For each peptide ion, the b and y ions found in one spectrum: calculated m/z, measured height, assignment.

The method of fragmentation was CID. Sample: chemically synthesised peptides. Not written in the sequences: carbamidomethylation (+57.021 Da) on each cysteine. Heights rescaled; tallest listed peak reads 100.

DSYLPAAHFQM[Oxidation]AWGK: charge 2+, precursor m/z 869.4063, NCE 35
366.1296 17 b_3+
390.2136 5 y_3+
428.2034 1 b_8++
442.2102 2 y_7++
461.2507 5 y_4+
479.2137 10 b_4+
510.7396 1 y_8++
546.2582 3 y_9++
565.7669 1 b_10++
576.2664 2 b_5+
581.7767 1 y_10++
608.2861 3 y_5+
630.3032 95 y_11++
639.2846 1 b_11++
647.3035 2 b_6+
674.8032 2 b_12++
686.8452 22 y_12++
718.3406 7 b_7+
736.3447 9 y_6+
767.8428 1 b_13++
768.3768 9 y_13++
796.3536 3 b_14++
811.8928 38 y_14++
855.3995 8 b_8+
883.4131 10 y_7+
1002.4680 7 b_9+
1020.4720 26 y_8+
1091.5092 14 y_9+
1130.5265 4 b_10+
1162.5463 10 y_10+
1259.5990 100 y_11+
1277.5619 11 b_11+
1348.5990 8 b_12+
1372.6831 2 y_12+
1534.6783 13 b_13+
1535.7463 4 y_13+
1591.6998 3 b_14+

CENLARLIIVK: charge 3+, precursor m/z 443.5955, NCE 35
147.1128 7 y_1+
180.1363 1 y_3++
236.6783 1 y_4++
246.1812 3 y_2+
290.0805 9 b_2+
293.2203 1 y_5++
359.2653 8 y_3+
371.2709 9 y_6++
372.6765 5 b_6++
404.1234 4 b_3+
406.7895 31 y_7++
429.2185 10 b_7++
463.3315 19 y_8++
472.3493 13 y_4+
485.7606 11 b_8++
517.2075 2 b_4+
520.3530 100 y_9++
542.3026 17 b_9++
584.8743 15 y_10++
585.4334 17 y_5+
588.2446 1 b_5+
591.8368 3 b_10++
741.5345 1 y_6+
744.3458 1 b_6+
857.4298 4 b_7+
970.5139 5 b_8+
1083.5979 5 b_9+

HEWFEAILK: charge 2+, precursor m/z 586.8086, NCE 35
260.1969 11 y_2+
267.1088 38 b_2+
287.1840 1 y_5++
360.7182 1 y_6++
365.1532 1 b_5++
373.2809 3 y_3+
400.6718 2 b_6++
444.3181 15 y_4+
453.1881 9 b_3+
457.2138 1 b_7++
513.7558 1 b_8++
518.2791 1 y_8++
573.3607 6 y_5+
600.2565 2 b_4+
720.4291 25 y_6+
729.2991 12 b_5+
800.3362 20 b_6+
906.5084 100 y_7+
913.4203 35 b_7+
1026.5044 17 b_8+
1035.5509 40 y_8+

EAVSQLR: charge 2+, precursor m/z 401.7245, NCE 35
175.1190 32 y_1+
201.0870 7 b_2+
252.1505 4 y_4++
288.2030 67 y_2+
300.1554 7 b_3+
301.6847 32 y_5++
337.2032 1 y_6++
387.1874 2 b_4+
416.2616 26 y_3+
503.2936 100 y_4+
515.2460 1 b_5+
602.3621 12 y_5+
628.3301 1 b_6+
673.3992 1 y_6+

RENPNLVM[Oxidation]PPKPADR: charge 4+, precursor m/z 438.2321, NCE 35
175.1190 1 y_1+
181.0951 1 y_3++
196.1151 1 y_5+++
200.6006 1 b_3++
229.6215 1 y_4++
249.1270 1 b_4++
260.8169 1 y_7+++
286.1510 1 b_2+
290.1459 1 y_2+
306.1484 12 b_5++
309.8287 2 y_8+++
342.1954 1 y_6++
342.8515 3 y_9+++
361.1830 1 y_3+
362.6905 22 b_6++
380.5462 4 y_10+++
390.7218 9 y_7++
400.1939 26 b_3+
412.2247 2 b_7++
418.5605 28 y_11+++
431.5642 1 b_11+++
450.9115 68 y_12+++
458.2358 1 y_4+
464.2395 100 y_8++
485.7424 1 b_8++
487.5941 1 b_13+++
488.9258 2 y_13+++
497.2467 1 b_4+
513.7737 45 y_9++
525.9365 1 b_14+++
531.9399 1 y_14+++
570.3157 38 y_10++
586.3307 1 y_5+
611.2896 10 b_5+
627.3372 3 y_11++
675.8635 1 y_12++
683.3835 1 y_6+
695.3690 1 b_12++
724.3737 1 b_6+
732.8850 1 y_13++
780.4363 1 y_7+
788.4011 1 b_14++
797.4063 1 y_14++
970.4775 1 b_8+

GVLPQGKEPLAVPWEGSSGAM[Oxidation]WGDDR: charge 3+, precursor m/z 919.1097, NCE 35
270.1812 1 b_3+
290.1459 2 y_2+
324.6404 2 y_5++
367.2340 1 b_4+
398.1581 2 y_6++
405.1729 5 y_3+
405.2294 5 b_8++
433.6767 1 y_7++
462.1874 6 y_8++
462.1943 6 y_4+
495.2926 3 b_5+
510.2979 6 b_10++
545.8164 15 b_11++
549.2195 2 y_10++
552.3140 2 b_6+
577.7302 2 y_11++
595.3506 25 b_12++
642.2515 6 y_12++
648.2736 11 y_5+
680.4090 5 b_7+
735.2911 5 y_13++
783.8175 100 y_14++
795.3090 14 y_6+
801.4379 12 b_15++
809.4516 12 b_8+
833.3517 15 y_15++
866.3461 13 y_7+
868.8703 9 y_16++
873.4647 12 b_17++
906.5043 18 b_9+
925.4124 2 y_17++
945.4915 5 b_19++
981.0100 8 b_20++
1010.3996 11 y_9+
1019.5884 6 b_10+
1038.4600 4 y_19++
1054.5277 20 b_21++
1090.6255 15 b_11+
1097.4316 7 y_10+
1102.5074 4 y_20++
1131.0182 5 y_21++
1147.5674 16 b_22++
1154.4531 16 y_11+
1176.0781 7 b_23++
1189.6940 60 b_12+
1233.5916 9 b_24++
1243.5739 21 y_23++
1283.4957 4 y_12+
1286.7467 3 b_13+
1349.6501 3 y_25++
1469.5751 1 y_13+
1472.8260 2 b_14+
1566.6278 28 y_14+
1601.8687 1 b_15+
1658.8900 1 b_16+
1665.6962 1 y_15+